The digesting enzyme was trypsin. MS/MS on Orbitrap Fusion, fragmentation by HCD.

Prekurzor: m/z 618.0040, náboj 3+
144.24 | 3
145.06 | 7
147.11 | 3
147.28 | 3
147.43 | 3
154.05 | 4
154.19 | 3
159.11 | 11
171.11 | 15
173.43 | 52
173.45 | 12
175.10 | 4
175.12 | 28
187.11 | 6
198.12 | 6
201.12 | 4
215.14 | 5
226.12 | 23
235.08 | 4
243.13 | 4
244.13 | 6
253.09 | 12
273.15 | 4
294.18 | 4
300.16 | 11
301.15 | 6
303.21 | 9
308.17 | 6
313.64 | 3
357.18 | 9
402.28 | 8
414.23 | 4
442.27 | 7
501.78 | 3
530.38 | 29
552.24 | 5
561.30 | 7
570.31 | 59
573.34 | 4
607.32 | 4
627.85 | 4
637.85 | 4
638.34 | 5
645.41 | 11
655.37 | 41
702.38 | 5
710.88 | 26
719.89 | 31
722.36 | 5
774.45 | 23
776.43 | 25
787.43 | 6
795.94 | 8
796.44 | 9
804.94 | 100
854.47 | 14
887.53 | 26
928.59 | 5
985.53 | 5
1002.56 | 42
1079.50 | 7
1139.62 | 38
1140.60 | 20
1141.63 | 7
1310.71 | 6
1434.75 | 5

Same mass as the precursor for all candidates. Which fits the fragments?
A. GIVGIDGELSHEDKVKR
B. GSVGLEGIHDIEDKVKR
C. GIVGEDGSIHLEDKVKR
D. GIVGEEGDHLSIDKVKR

Final answer: B, GSVGLEGIHDIEDKVKR. In terms of matched b and y ions, the counts are 8 for A, 20 for B, 8 for C and 6 for D.

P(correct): 0.99
What each peak is: 804.94 = y14²⁺; 570.31 = y9²⁺; 1002.56 = y8; 655.37 = y11²⁺; 1139.62 = y9; 719.89 = y12²⁺; 530.38 = y4; 175.12 = y1; 887.53 = y7; 710.88 = y12-H2O²⁺; 776.43 = y13²⁺; 774.45 = y6; 226.12 = b3-H2O; 171.11 = GL internal; 854.47 = y15²⁺; 253.09 = HD internal; 645.41 = y5; 159.11 = SV-CO internal; 300.16 = GLE internal; 796.44 = y14-H2O²⁺ iso1; 357.18 = GLEG internal; 303.21 = y2; 795.94 = y14-H2O²⁺; 402.28 = y3; 145.06 = b2; 244.13 = b3; 308.17 = GIH internal; 301.15 = b4; 187.11 = SV internal; 985.53 = y8-NH3; 215.14 = LE-CO internal; 243.13 = LE internal; 414.23 = b5; 273.15 = a4; 501.78 = y8²⁺